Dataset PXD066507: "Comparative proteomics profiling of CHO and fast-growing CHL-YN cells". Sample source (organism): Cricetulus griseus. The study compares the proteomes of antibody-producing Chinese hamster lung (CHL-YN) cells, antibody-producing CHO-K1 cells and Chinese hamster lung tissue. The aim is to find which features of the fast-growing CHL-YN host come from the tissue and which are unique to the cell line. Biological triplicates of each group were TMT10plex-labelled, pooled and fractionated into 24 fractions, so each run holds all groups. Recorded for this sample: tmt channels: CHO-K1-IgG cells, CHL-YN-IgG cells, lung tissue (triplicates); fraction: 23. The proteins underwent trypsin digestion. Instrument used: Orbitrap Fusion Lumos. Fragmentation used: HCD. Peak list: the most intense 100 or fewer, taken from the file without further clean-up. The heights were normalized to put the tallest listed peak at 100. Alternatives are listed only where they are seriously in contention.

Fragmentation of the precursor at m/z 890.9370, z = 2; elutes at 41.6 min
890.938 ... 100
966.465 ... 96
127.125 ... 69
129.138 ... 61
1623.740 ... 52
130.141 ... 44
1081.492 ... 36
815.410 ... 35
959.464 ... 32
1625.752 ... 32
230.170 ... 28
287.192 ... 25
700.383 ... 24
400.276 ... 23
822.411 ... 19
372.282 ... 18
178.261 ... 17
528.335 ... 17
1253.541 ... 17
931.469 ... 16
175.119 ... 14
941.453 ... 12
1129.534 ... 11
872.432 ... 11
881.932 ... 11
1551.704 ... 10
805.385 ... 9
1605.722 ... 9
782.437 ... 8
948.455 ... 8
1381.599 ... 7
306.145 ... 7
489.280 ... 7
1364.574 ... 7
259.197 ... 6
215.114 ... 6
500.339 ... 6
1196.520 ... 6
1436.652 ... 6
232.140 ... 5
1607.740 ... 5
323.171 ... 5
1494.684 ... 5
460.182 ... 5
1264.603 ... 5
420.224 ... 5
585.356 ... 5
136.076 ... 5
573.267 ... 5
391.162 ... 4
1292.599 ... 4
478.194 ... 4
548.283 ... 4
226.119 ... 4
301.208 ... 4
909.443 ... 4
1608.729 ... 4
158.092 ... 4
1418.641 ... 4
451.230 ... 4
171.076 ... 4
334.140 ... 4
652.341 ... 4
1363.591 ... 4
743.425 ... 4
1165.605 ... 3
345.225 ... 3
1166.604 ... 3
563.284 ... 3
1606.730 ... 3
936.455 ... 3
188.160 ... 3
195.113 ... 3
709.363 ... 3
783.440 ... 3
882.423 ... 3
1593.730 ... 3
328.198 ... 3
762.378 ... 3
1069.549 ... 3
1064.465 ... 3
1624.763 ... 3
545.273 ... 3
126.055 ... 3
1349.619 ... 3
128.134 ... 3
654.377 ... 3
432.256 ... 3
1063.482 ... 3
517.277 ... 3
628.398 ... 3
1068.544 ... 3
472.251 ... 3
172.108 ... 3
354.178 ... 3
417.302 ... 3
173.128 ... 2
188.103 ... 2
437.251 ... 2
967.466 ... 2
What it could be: {"[+229.1629]-GLQGDDGSP[+15.9949]GYGSIGR": "90%"}
Modified residues: a TMT 6/10/11-plex tag on the N-terminus and oxidation on P9; Chemical formula: C71[13C]4H118N21[15N]O28; Calculated mass: 1779.8590 Da; Explained intensity: 78%; Backbone bonds with an ion: 15 of 15; Protein match: Collagen alpha-6(VI) chain (Col6a6, A0A9J7K8G1); Location: 1644-1659; Taxon: Cricetulus griseus; Order not shown by the fragments: none
Peak labels:
m/z 127.13: reporter
m/z 128.13: reporter
m/z 129.14: reporter
m/z 130.14: reporter
m/z 136.08: imm Y
m/z 158.09: y1-NH3
m/z 171.08: int P[+15.9949]G
m/z 175.12: y1
m/z 215.11: y2-NH3
m/z 230.17: cleaved tag
m/z 232.14: y2
m/z 259.20: a1
m/z 287.19: b1
m/z 328.20: y3-NH3
m/z 334.14: int P[+15.9949]GY
m/z 345.23: y3
m/z 372.28: a2
m/z 391.16: int P[+15.9949]GYG
m/z 400.28: b2
m/z 432.26: y4
m/z 472.25: y5-NH3
m/z 478.19: int P[+15.9949]GYGS
m/z 489.28: y5
m/z 500.34: a3
m/z 528.34: b3
m/z 585.36: b4
m/z 652.34: y6
m/z 700.38: b5
m/z 709.36: y7
m/z 805.39: y8-NH3
m/z 815.41: b6
m/z 822.41: y8
m/z 872.43: b7
m/z 881.93: precursor-H2O²⁺
m/z 882.42: precursor-NH3²⁺
m/z 890.94: precursor²⁺
m/z 909.44: y9
m/z 931.47: a8
m/z 941.45: b8-H2O
m/z 948.46: y10-H2O
m/z 959.46: b8
m/z 966.47: y10
m/z 967.47: y10+i
m/z 1063.48: y11-H2O
m/z 1064.47: y11-NH3
m/z 1081.49: y11
m/z 1129.53: b10
m/z 1196.52: y12
m/z 1253.54: y13
m/z 1264.60: a11
m/z 1292.60: b11
m/z 1349.62: b12
m/z 1363.59: y14-H2O
m/z 1364.57: y14-NH3
m/z 1381.60: y14
m/z 1418.64: b13-H2O
m/z 1436.65: b13
m/z 1494.68: y15